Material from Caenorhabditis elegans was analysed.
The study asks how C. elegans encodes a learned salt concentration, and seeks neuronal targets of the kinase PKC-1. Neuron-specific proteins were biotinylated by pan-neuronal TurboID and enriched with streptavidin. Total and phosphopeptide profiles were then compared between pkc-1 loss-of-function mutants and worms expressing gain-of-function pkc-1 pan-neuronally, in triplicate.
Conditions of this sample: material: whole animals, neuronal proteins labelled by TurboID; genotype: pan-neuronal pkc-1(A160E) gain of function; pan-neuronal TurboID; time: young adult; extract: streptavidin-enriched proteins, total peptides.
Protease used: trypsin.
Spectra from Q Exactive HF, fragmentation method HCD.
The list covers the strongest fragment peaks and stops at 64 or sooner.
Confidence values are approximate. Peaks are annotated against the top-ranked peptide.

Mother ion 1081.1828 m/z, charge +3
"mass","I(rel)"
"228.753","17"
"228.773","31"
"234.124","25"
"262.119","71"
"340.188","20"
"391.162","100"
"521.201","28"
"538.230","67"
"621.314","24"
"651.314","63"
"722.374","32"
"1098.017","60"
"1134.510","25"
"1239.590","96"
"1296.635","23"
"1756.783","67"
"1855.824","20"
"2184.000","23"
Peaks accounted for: y5 at 621.31, y14 at 1756.78, y18²⁺ at 1098.02, b2 +NF at 262.12, b3 +E at 391.16, b4 +F at 538.23, b5 +L at 651.31, b4-NH3 at 521.20, a2 at 234.12, int(PEL) at 340.19
ID: NFEFLIPDAPELVTEYLEQEQDASC(+57.02)KR
Confidence in the match: 90%
Mods: carbamidomethylation on C25
Backbone bonds with an ion: 7 of 26
Source protein: Coatomer subunit beta (copb-1, Q9TYL9)
Organism: Caenorhabditis elegans
Measured neutral mass: 3240.527 Da
Order not shown by the fragments: N1-F2, I6-A9, P10-V13, T14-D22, A23-R27